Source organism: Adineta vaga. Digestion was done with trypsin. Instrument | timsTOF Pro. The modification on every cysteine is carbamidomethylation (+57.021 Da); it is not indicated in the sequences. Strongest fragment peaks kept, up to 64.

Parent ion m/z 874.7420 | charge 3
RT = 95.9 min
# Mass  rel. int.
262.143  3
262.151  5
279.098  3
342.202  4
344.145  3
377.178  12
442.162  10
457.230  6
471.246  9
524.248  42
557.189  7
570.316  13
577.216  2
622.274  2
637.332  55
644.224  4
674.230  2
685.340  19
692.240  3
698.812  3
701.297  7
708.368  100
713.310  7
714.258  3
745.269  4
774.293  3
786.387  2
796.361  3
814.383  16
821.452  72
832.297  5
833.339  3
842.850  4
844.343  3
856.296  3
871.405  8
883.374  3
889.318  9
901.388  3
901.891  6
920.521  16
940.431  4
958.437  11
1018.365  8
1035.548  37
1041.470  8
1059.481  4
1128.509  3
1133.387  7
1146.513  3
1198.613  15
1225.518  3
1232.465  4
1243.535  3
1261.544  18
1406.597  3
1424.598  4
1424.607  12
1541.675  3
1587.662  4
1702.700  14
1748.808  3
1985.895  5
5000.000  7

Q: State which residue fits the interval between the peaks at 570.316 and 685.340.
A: A residue mass of 115.027, that of aspartate (D), matches the observed gap of 115.024.

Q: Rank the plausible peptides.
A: IVDEIDEGSTADYYDVLSLFDSR
Match confidence: 98%

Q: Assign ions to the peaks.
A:
- 262.151: y2
- 344.145: internal VDE
- 377.178: y3
- 442.162: internal DYY
- 457.230: b4
- 524.248: y4
- 557.189: internal DYYD
- 570.316: b5
- 637.332: y5
- 685.340: b6
- 786.387: a7
- 814.383: b7
- 871.405: b8
- 940.431: b9-18
- 958.437: b9
- 1041.470: b10-18
- 1059.481: b10
- 1985.895: b18

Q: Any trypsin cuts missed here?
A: The peptide contains none.

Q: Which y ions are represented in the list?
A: y2, y3, y4 and y5.

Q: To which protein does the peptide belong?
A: Mammalian ependymin-related protein 1 (EDS130_LOCUS11098, A0A813REV6, Adineta ricciae), residues 57 to 79.

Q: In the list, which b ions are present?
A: b4, b5, b6, b7, b8, b9, b10 and b18.